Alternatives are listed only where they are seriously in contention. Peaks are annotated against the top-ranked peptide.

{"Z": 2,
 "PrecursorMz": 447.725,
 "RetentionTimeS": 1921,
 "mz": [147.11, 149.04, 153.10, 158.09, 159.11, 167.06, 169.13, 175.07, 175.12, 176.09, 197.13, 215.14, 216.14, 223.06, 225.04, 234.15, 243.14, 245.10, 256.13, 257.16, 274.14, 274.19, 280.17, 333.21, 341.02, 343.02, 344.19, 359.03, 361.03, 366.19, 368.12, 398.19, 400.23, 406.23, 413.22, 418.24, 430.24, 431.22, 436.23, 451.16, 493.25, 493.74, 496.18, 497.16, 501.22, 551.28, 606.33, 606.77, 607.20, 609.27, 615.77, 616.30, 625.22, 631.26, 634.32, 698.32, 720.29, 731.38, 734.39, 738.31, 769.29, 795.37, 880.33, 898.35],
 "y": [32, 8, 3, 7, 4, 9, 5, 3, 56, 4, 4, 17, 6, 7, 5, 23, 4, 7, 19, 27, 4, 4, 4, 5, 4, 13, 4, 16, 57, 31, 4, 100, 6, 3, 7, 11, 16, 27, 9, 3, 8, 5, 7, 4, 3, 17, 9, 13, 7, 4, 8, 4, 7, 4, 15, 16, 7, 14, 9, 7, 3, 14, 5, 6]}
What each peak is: y1 at 147.11, y3 at 333.21, y6 at 698.32, y7 at 795.37, y7^2+ at 398.19, b2 at 197.13, y6-CH4SO at 634.32, y7-CH4SO at 731.38, y7-CH4SO^2+ at 366.19, b3-CH4SO at 280.17, b6-H2O at 631.26, a2 at 169.13, int. SSV-H2O at 256.13, int. SSV at 274.14
Sequence: VPM[+15.9949]MSSVK
Confidence: 90%
Not ruled out: VPMM[+15.9949]SSVK, 5%
Modifications: oxidation on M3; Formula: C37H67N9O12S2; Monoisotopic mass: 893.4351 Da; Cleavages seen: 4 of 7; From protein: Plasma protease C1 inhibitor (Serping1, P97290); Position in protein: 326-333; Residues the ladder does not order: M3-S5, S6-V7

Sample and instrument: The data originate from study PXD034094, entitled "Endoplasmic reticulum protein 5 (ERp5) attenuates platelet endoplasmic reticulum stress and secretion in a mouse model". The sample derives from Mus musculus. The sample: genotype: wild type; material: platelet releasate; treatment: thrombin 0.5 U/ml; time: 5 min; sex: male. The proteins were cleaved with trypsin. Precursors were fragmented using HCD; instrument: Q Exactive HF.